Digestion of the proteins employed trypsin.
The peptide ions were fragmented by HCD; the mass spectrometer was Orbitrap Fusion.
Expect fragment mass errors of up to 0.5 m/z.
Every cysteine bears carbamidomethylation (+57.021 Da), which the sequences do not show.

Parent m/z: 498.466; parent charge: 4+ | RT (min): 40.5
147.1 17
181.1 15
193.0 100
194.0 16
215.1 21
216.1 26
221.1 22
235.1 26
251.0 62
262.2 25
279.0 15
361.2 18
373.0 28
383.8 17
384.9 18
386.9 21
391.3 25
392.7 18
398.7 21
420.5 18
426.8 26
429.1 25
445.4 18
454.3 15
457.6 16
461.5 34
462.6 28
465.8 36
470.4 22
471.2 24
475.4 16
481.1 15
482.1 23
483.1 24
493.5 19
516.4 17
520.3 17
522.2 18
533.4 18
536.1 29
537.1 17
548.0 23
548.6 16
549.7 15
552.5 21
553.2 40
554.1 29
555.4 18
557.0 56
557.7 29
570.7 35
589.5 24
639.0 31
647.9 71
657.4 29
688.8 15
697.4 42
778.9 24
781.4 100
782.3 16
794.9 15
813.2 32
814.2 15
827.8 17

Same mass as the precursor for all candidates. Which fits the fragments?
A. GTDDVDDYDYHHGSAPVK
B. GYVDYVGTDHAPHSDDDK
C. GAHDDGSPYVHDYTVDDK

The peptide is GYVDYVGTDHAPHSDDDK (B).

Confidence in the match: 98%
Assignments: 147.1: y1, 193.0: a2, 221.1: b2, 262.2: y2, 647.9: y12^2, 697.4: b6 or y13^2, 778.9: y14^2, 813.2: y7, 814.2: y7 iso1